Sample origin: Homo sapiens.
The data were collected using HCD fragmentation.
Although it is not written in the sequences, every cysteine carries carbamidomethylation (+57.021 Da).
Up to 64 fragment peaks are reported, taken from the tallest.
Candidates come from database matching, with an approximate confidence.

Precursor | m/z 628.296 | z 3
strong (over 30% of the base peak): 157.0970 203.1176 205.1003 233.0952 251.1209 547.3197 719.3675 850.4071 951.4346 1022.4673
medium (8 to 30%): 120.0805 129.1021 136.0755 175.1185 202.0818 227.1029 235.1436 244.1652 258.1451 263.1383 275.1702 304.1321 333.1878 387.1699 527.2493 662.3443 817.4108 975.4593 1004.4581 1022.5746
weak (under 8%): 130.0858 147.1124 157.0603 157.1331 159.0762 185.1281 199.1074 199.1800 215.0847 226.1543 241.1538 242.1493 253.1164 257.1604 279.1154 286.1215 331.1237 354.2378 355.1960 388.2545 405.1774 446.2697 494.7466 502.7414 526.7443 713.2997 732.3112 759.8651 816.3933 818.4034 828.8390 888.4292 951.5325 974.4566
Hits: {"[Acetyl]-DVESRTMATMGDTLASR": "fairly high, 90%"}
Mods: acetylation on the N-terminus
Molecular formula: C74H127N23O30S2
Source protein: Protein transport protein Sec16A (SEC16A, O15027)
Observed mass: 1881.866 Da
Stretches of unproven order: D1-T9, A15-S16
Labelled peaks:
175.1185: y1
333.1878: y3
446.2697: y4
547.3197: y5
662.3443: y6
719.3675: y7
850.4071: y8
502.7414: y10-H2O 2+